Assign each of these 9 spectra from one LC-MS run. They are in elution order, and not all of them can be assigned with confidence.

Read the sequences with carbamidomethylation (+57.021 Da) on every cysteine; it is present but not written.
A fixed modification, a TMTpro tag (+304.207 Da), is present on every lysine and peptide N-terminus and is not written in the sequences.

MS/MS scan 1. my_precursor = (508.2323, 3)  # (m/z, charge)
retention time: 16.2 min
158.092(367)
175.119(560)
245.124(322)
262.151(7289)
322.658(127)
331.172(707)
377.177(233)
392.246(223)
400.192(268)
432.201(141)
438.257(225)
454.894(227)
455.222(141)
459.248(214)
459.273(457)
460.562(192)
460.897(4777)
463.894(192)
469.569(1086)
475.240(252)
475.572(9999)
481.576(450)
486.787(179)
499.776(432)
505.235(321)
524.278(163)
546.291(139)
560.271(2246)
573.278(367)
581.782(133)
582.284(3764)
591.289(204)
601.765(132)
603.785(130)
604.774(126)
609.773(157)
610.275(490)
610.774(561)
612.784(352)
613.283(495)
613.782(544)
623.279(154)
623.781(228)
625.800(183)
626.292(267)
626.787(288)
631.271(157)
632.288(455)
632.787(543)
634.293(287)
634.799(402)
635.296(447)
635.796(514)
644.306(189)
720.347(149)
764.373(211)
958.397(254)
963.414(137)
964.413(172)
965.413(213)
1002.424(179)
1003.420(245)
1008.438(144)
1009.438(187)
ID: STS[+79.9663]SDRQDSR
Estimated probability: 0.50
Also possible: ST[+79.9663]SSDRQDSR, 0.35; S[+79.9663]TSSDRQDSR, 0.10
Too few site-determining ions to place the modification firmly.
From protein: Zinc finger CCCH domain-containing protein 13 (ZC3H13, Q5T200)
Taxon: Homo sapiens
Observed mass: 1521.675 Da
What each peak is under the best match:
175.119: y1
262.151: y2
377.177: y3
505.235: y4
331.172: y5 2+
432.201: y7 2+
392.246: b1
631.271: b8 2+
158.092: y1-NH3
245.124: y2-NH3
644.306: y5-NH3
322.658: y5-NH3 2+
764.373: b5-H3PO4
582.284: b8-H3PO4 2+
625.800: b9-H3PO4 2+
475.572: prec-H3PO4 3+
400.192: internal DRQ

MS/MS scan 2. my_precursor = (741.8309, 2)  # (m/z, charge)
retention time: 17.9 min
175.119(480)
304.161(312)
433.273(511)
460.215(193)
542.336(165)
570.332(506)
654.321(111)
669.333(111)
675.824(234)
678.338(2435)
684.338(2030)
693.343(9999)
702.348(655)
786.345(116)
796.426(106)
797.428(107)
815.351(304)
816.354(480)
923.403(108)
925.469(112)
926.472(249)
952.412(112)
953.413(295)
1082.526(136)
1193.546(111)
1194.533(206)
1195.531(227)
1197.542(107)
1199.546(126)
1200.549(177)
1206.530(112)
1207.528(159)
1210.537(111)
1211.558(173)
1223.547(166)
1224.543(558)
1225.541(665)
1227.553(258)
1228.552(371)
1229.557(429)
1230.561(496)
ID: QHPEES[+79.9663]SER
Estimated probability: 0.50
Also possible: QHPEESS[+79.9663]ER, 0.40
Too few site-determining ions to place the modification firmly.
From protein: Tight junction protein 1 (TJP1, Q07157)
Taxon: Homo sapiens
Observed mass: 1481.647 Da
What each peak is under the best match:
175.119: y1
304.161: y2
433.273: b1
570.332: b2
796.426: b4
925.469: b5
460.215: y4-H3PO4
815.351: y7-H3PO4
952.412: y8-H3PO4
542.336: a2
797.428: b4 isotope

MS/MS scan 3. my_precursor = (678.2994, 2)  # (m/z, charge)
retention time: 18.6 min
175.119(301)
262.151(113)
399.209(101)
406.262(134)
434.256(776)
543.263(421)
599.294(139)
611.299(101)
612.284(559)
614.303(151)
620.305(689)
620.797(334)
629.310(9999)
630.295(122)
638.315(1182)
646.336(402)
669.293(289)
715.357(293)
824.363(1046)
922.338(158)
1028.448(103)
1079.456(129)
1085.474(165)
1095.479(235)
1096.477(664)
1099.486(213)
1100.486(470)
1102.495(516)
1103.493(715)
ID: EPDS[+79.9663]GSHSR
Estimated probability: 0.95
Also possible: none
Mods: phosphorylation on S4
From protein: WW domain-containing transcription regulator protein 1 (WWTR1, Q9GZV5)
Taxon: Homo sapiens
Observed mass: 1354.584 Da
Stretches of unproven order: P2-D3, G5-S6
What each peak is:
175.119: y1
262.151: y2
399.209: y3
543.263: y5
922.338: y8
434.256: b1
646.336: b3
612.284: y6-H3PO4
824.363: y8-H3PO4
715.357: b4-H3PO4
406.262: a1
629.310: prec-H3PO4 2+
669.293: prec-H2O 2+

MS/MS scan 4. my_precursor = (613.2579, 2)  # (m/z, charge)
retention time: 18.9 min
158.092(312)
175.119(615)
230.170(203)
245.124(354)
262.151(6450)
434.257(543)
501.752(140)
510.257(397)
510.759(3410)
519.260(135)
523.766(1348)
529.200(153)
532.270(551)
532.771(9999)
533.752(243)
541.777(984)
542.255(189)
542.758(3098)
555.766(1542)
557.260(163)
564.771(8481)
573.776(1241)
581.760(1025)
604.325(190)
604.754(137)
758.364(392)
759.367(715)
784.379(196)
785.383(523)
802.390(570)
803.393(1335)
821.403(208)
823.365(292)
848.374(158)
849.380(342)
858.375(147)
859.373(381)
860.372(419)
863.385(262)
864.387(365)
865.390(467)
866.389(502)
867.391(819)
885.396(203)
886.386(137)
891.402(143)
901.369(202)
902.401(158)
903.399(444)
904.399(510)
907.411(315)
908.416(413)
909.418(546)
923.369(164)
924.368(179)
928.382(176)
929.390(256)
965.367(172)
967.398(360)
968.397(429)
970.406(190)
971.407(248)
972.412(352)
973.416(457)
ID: ETS[+79.9663]M[+15.9949]DSR
Estimated probability: 0.55
Also possible: ET[+79.9663]SM[+15.9949]DSR, 0.40
Too few site-determining ions to place the modification firmly.
From protein: PC4 and SFRS1-interacting protein (PSIP1, O75475)
Taxon: Homo sapiens
Observed mass: 1224.501 Da
What each peak is under the best match:
175.119: y1
262.151: y2
434.257: b1
158.092: y1-NH3
245.124: y2-NH3
604.325: b3-H3PO4
866.389: b5-H3PO4
604.754: prec-NH3 2+

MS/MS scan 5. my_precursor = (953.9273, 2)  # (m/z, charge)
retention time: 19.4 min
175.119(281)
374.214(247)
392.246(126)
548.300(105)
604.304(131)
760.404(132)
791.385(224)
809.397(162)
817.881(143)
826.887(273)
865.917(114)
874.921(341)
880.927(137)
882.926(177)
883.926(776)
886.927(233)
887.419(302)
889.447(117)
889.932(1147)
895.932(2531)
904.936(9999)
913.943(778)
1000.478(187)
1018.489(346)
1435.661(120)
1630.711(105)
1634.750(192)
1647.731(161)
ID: SSS[+79.9663]QDEERTEAQR
Estimated probability: 0.50
Also possible: SS[+79.9663]SQDEERTEAQR, 0.50
Too few site-determining ions to place the modification firmly.
From protein: Isoform 6 of Spermatogenesis-associated protein 13 (SPATA13, Q96N96-6)
Taxon: Homo sapiens
Observed mass: 1905.840 Da
What each peak is under the best match:
175.119: y1
374.214: y3
604.304: y5
760.404: y6
889.447: y7
1018.489: y8
392.246: b1
1000.478: y8-H2O
548.300: b3-H3PO4
791.385: b5-H3PO4
1435.661: b10-H3PO4
1634.750: b12-H3PO4
817.881: b12-H3PO4 2+
904.936: prec-H3PO4 2+

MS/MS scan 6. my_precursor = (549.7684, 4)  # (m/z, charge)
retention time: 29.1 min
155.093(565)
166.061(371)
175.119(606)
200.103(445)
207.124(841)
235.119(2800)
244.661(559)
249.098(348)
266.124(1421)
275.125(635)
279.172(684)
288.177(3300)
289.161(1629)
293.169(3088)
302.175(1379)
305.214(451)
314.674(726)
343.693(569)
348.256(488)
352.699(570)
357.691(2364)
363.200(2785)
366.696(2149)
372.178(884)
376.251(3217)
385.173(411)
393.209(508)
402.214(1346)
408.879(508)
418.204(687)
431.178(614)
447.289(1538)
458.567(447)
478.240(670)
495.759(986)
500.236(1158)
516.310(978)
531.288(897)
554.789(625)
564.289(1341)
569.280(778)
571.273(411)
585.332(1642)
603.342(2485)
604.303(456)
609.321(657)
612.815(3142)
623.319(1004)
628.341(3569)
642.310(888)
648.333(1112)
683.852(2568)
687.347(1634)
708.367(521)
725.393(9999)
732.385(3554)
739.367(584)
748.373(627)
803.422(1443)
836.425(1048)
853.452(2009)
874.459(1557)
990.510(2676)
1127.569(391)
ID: AASS[+79.9663]EAAPHHQPPLENR
Estimated probability: 0.50
Also possible: AAS[+79.9663]SEAAPHHQPPLENR, 0.50
Too few site-determining ions to place the modification firmly.
From protein: Striated muscle preferentially expressed protein kinase (SPEG, Q15772)
Taxon: Homo sapiens
Observed mass: 2195.044 Da
What each peak is under the best match:
175.119: y1
289.161: y2
418.204: y3
531.288: y4
628.341: y5
314.674: y5 2+
725.393: y6
363.200: y6 2+
853.452: y7
990.510: y8
495.759: y8 2+
1127.569: y9
564.289: y9 2+
612.815: y10 2+
408.879: y10 3+
648.333: y11 2+
683.852: y12 2+
748.373: y13 2+
376.251: b1
447.289: b2
708.367: y6-NH3
836.425: y7-NH3
604.303: y10-NH3 2+
739.367: y13-H2O 2+
516.310: b3-H2O
603.342: b4-H3PO4
732.385: b5-H3PO4
803.422: b6-H3PO4
874.459: b7-H3PO4
554.789: b9-H3PO4 2+
623.319: b10-H3PO4 2+
687.347: b11-H3PO4 2+
348.256: a1
207.124: internal PH-CO
235.119: internal PH
266.124: internal HQ
275.125: internal HH
372.178: internal PHH
500.236: internal PHHQ
305.214: tag ion

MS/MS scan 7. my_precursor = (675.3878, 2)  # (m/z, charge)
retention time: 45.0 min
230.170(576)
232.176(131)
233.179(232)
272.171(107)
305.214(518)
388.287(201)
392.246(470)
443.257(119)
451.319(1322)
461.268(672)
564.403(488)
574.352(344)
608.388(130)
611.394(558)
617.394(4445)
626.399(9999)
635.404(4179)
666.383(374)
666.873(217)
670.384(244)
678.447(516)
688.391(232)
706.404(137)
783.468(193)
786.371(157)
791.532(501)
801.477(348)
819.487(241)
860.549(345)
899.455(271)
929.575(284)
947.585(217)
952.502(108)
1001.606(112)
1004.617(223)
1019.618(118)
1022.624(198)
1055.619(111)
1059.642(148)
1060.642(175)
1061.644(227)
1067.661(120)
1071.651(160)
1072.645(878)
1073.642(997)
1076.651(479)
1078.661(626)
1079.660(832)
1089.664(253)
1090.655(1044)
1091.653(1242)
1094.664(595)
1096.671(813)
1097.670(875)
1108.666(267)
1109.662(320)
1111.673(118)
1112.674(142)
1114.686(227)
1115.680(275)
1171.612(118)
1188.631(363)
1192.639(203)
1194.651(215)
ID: SS[+79.9663]GGLLK
Estimated probability: 0.95
Also possible: none
Mods: phosphorylation on S2
From protein: Isoform 2 of Potassium channel subfamily K member 17 (KCNK17, Q96T54-4)
Taxon: Homo sapiens
Observed mass: 1348.761 Da
Stretches of unproven order: G3-L5
What each peak is:
451.319: y1
564.403: y2
791.532: y5
392.246: b1
786.371: b5
899.455: b6
860.549: y6-H3PO4
461.268: b2-H3PO4
688.391: b5-H3PO4
801.477: b6-H3PO4
626.399: prec-H3PO4 2+
666.383: prec-H2O 2+
666.873: prec-NH3 2+
305.214: tag ion

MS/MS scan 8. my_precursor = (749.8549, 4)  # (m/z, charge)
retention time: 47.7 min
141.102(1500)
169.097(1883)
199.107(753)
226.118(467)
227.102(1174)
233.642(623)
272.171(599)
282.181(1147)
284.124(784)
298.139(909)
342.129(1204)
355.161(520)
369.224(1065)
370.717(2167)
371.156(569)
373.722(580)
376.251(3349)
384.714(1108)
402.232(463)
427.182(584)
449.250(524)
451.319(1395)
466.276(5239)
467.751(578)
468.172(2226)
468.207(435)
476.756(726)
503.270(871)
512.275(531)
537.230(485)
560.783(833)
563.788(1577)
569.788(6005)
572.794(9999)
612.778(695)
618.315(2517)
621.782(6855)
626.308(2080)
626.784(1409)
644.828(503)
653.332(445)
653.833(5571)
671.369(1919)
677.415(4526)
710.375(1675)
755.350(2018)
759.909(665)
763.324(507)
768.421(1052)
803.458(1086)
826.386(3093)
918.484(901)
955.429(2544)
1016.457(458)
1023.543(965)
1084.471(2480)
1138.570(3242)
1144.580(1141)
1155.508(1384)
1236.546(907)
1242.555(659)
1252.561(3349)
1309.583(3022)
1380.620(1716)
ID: APES[+79.9663]PPSADPALVAGPAEEAECPPPR
Estimated probability: 0.99
Also possible: none
Mods: phosphorylation on S4
From protein: DNA-directed RNA polymerase II subunit GRINL1A, isoforms 4/5 (POLR2M, Q6EEV4)
Taxon: Homo sapiens
Observed mass: 2995.390 Da
Stretches of unproven order: P2-D9, P10-V13, P25-R26
What each peak is:
272.171: y2
369.224: y3
466.276: y4
233.642: y4 2+
626.308: y5
755.350: y6
826.386: y7
955.429: y8
1084.471: y9
1155.508: y10
1252.561: y11
626.784: y11 2+
1309.583: y12
1380.620: y13
376.251: b1
1236.546: b9
449.250: y4-NH3
671.369: b4-H3PO4
768.421: b5-H3PO4
1023.543: b8-H3PO4
1138.570: b9-H3PO4
226.118: internal AGP
282.181: internal PAL
284.124: internal ADP
298.139: internal PAE
355.161: internal ADPA
371.156: internal PSAD
427.182: internal PAEE
468.207: internal PPSAD

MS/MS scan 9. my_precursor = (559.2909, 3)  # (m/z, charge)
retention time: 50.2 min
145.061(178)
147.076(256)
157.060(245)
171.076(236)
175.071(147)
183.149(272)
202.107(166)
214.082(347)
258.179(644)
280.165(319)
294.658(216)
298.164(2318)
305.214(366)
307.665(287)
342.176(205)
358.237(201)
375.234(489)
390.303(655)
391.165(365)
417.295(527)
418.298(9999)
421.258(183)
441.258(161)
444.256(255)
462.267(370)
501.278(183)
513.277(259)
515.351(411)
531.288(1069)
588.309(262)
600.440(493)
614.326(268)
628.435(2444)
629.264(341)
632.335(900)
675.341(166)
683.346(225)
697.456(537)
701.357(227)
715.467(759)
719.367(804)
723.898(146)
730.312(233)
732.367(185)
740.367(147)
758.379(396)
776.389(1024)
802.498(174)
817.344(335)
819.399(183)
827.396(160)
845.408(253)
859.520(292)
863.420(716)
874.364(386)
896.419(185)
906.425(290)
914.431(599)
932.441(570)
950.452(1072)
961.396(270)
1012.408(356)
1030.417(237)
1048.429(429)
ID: LPISSGSTS[+79.9663]SSRI
Estimated probability: 0.75
Also possible: LPISSGSTSS[+79.9663]SRI, 0.20
Too few site-determining ions to place the modification firmly.
From protein: Adhesion G-protein coupled receptor G1 (ADGRG1, Q9Y653)
Taxon: Homo sapiens
Observed mass: 1674.851 Da
What each peak is under the best match:
375.234: y3
462.267: y4
629.264: y5
730.312: y6
817.344: y7
874.364: y8
961.396: y9
1048.429: y10
418.298: b1
515.351: b2
628.435: b3
715.467: b4
802.498: b5
859.520: b6
444.256: y4-H2O
531.288: y5-H3PO4
632.335: y6-H3PO4
719.367: y7-H3PO4
776.389: y8-H3PO4
863.420: y9-H3PO4
950.452: y10-H3PO4
1030.417: y10-H2O
697.456: b4-H2O
723.898: b12-H3PO4 2+
390.303: a1
600.440: a3
145.061: internal SG
147.076: internal SS-CO
157.060: internal SS-H2O
175.071: internal SS
305.214: tag ion

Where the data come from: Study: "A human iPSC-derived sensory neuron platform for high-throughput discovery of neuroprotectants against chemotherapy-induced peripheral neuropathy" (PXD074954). The sample was taken from Homo sapiens. SDS lysis, reduction/alkylation, methanol/chloroform precipitation, Lys-C/trypsin digestion, Fe-NTA phosphopeptide enrichment, TMTpro 18plex labelling, high-pH reversed-phase fractionation into 24 fractions, LC-MS/MS on Orbitrap Ascend. Sample details: run type: fraction series; extract: Fe-NTA phosphopeptide enrichment; fraction: 17. Proteins were proteolysed with trypsin. Fragmentation by HCD; spectra measured on Orbitrap Ascend.